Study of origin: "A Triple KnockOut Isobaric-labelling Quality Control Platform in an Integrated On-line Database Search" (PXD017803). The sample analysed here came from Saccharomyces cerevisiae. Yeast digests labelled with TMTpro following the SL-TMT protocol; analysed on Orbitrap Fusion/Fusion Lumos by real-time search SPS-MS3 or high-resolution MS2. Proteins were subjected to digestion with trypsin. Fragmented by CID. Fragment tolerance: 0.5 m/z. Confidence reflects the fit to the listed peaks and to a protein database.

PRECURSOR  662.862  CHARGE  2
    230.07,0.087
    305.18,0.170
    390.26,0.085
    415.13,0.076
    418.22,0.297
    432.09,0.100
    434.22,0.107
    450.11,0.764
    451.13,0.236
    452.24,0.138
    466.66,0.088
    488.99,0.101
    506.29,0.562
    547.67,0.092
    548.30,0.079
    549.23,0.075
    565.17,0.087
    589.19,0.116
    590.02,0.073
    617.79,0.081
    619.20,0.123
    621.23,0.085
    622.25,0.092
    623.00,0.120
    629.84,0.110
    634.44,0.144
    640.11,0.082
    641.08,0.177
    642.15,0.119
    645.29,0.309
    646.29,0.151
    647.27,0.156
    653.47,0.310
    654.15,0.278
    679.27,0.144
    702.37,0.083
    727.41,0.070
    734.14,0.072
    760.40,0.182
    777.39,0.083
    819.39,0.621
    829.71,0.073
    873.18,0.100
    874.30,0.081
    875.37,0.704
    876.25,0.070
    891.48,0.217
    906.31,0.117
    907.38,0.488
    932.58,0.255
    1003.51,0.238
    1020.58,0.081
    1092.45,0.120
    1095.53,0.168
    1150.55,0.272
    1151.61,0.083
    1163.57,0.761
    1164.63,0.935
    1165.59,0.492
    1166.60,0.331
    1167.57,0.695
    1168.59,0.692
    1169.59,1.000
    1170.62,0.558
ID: (itraq8)-ENVLDQFR
Confidence in the match: confident
Mods: an iTRAQ 8-plex tag on the N-terminus | Molecular formula: C51[13C]7H93N16[15N]O18 | Share of listed intensity explained: 25% | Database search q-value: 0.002 | Protein: Protein SEY1 (SEY1, Q99287) | Observed mass: 1323.709 Da | Order not shown by the fragments: none
Assigned peaks: [(450.11, "y3"), (565.17, "y4"), (777.39, "y6"), (891.48, "y7"), (434.22, "b1"), (548.30, "b2"), (647.27, "b3"), (760.40, "b4"), (875.37, "b5"), (1003.51, "b6"), (1150.55, "b7"), (305.18, "y2-NH3"), (432.09, "y3-H2O"), (653.47, "parent-H2O^2"), (451.13, "y3 iso1"), (876.25, "b5 iso1"), (1151.61, "b7 iso1")]